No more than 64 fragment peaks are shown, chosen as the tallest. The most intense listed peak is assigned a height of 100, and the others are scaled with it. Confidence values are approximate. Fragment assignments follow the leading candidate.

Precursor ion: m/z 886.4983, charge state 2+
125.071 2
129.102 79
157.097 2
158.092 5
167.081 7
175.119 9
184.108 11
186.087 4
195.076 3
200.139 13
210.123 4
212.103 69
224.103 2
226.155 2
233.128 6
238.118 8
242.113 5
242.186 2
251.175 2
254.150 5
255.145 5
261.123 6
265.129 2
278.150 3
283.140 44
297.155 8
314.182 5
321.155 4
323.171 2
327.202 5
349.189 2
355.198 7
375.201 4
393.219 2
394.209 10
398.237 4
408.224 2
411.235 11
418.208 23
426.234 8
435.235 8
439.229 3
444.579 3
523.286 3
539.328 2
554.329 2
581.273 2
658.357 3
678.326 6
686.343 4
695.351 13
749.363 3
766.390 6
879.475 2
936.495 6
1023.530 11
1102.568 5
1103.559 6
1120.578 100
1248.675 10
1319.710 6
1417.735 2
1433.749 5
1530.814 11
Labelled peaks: y(1) (175.119); y(3) (435.235); y(5) (695.351); y(6) (766.390); y(7) (879.475); y(8) (936.495); y(9) (1023.530); y(10) (1120.578); y(11) (1248.675); y(12) (1319.710); y(13) (1433.749); y(14) (1530.814); b(2) (242.186); b(11)++ (539.328); y(1)-NH3 (158.092); y(2)-NH3 (321.155); y(3)-NH3 (418.208); y(4)-NH3 (581.273); y(5)-NH3 (678.326); y(6)-NH3 (749.363); y(10)-H2O (1102.568); y(10)-NH3 (1103.559); internal PSG-H2O (224.103); internal PSG (242.113); internal PNA (283.140); internal NAK (314.182); internal PSGL (355.198); internal KPNA (411.235); internal PSGLA (426.234); internal PSGLAP (523.286)
Putative peptide: LKPNAKPSGLAPYPYR
Match confidence: firm
Competing matches: n/a
Mods: none
Theoretical neutral mass: 1770.9781 Da
Explained intensity: 53%
Neutral mass: 1770.982 Da

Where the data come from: Species listed for the study: Rattus norvegicus and Clonorchis sinensis. The sample: time: adult stage. The proteins were cleaved with trypsin. Acquired on LTQ Orbitrap Elite.